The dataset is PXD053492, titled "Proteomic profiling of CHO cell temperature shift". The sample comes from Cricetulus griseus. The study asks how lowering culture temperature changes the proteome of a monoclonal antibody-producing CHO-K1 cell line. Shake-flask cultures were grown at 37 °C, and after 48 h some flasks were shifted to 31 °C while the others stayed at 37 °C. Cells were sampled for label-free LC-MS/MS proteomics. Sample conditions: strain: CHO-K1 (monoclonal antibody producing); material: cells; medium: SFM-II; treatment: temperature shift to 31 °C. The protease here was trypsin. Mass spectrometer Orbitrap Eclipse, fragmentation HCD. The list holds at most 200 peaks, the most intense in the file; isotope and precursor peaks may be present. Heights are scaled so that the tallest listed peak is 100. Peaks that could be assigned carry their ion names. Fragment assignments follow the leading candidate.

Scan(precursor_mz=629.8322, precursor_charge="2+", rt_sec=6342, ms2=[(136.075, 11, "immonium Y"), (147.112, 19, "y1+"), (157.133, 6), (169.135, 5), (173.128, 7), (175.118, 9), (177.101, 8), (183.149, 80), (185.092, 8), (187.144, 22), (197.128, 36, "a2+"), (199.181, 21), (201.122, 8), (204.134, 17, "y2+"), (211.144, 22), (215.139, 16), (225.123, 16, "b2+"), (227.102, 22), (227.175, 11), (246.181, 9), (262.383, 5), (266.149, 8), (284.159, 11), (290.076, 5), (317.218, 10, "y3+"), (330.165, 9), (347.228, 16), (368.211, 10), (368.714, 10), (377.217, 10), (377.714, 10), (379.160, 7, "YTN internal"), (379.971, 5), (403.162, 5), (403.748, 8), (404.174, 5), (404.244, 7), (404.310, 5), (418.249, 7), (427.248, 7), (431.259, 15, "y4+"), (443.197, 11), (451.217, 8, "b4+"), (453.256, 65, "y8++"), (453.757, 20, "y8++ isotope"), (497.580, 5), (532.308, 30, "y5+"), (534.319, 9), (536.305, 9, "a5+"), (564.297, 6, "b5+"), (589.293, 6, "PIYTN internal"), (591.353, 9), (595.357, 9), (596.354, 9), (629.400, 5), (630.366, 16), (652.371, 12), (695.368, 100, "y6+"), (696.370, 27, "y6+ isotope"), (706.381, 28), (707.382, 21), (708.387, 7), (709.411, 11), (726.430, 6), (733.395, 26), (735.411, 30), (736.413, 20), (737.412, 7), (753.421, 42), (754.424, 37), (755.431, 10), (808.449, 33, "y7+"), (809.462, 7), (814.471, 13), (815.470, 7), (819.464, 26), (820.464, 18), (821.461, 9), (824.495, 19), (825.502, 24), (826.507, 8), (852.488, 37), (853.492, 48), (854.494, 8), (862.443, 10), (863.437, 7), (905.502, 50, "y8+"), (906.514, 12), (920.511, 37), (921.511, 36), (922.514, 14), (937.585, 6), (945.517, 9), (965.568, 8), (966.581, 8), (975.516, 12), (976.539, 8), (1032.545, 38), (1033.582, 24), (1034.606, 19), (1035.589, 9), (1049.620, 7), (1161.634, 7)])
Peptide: (pyro)-QLEPIYTNLGK
Probability correct: 0.99
Elemental formula: C58H91N13O18
Theoretical neutral mass: 1257.6605 Da
Intensity explained: 29%
Bonds covered: 9 of 10
Measured neutral mass: 1257.650 Da
Order not fixed by the main ion series: Q1-L2
Apparently also in the isolation window: VRIPEGTVLTLDMLTVK, charge 3, m/z 629.03; its peaks: y2+ 246.18, y3+ 347.23, y5+ 591.35, b5+ 595.36, b6+ 652.37, y6+ 706.38, b7+ 753.42, y7+ 819.46, b8+ 852.49, y8+ 920.51, b9+ 965.57